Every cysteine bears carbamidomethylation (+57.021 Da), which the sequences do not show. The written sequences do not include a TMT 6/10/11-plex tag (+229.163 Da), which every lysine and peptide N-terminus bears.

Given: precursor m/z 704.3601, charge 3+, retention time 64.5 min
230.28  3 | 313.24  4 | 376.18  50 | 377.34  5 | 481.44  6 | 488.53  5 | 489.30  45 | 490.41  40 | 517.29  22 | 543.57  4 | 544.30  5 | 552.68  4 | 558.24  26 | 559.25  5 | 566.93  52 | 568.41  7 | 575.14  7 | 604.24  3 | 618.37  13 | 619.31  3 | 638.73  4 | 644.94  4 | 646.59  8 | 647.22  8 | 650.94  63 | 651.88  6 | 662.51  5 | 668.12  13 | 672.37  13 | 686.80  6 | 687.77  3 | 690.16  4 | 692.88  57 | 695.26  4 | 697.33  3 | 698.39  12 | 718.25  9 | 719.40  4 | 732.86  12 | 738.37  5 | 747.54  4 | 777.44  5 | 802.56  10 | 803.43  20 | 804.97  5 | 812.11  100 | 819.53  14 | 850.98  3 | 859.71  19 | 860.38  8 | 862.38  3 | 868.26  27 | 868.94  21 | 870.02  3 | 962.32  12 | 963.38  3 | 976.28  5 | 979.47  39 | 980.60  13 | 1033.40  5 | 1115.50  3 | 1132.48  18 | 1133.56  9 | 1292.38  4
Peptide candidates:
1. AGTVCSGNGVCSNELK 99%
PTMs: only the fixed ones
Chemical formula: C80[13C]8H149N23[15N]2O30S2
Mass error: +1.5 ppm
Intensity explained: 55%
Bonds covered: 10 of 15
Protein match: Disintegrin and metalloproteinase domain-containing protein 22 (Adam22, Q9R1V6)
Precursor neutral mass: 2110.058 Da
Order taken from the database: A1-V4, S6-G7, S12-N13
Fragment matches: 376.18 [y1] | 377.34 [y1+i] | 489.30 [y2] | 517.29 [b9(2+)] | 558.24 [b4] | 566.93 [b10(2+)] | 568.41 [y8(2+)] | 618.37 [y3] | 619.31 [y3+i] | 647.22 [b11(2+)] | 697.33 [y11(2+)] | 698.39 [parent-H2O(3+)] | 718.25 [b5] | 719.40 [b5+i] | 738.37 [b13-H2O(2+)] | 812.11 [b14(2+)] | 819.53 [y5] | 862.38 [b7] | 868.26 [b15(2+)] | 976.28 [b8] | 979.47 [y6] | 980.60 [y6+i] | 1033.40 [b9] | 1115.50 [b10-NH3] | 1132.48 [b10] | 1133.56 [b10+i]

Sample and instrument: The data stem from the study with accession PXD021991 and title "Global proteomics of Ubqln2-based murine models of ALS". Species listed for the study: Homo sapiens and Mus musculus. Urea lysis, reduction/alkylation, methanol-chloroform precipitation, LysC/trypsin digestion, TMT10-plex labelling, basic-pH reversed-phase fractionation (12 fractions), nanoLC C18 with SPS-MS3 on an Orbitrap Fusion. The protease here was trypsin. Fragmentation was done with CID. Fragment tolerance: 0.5 m/z.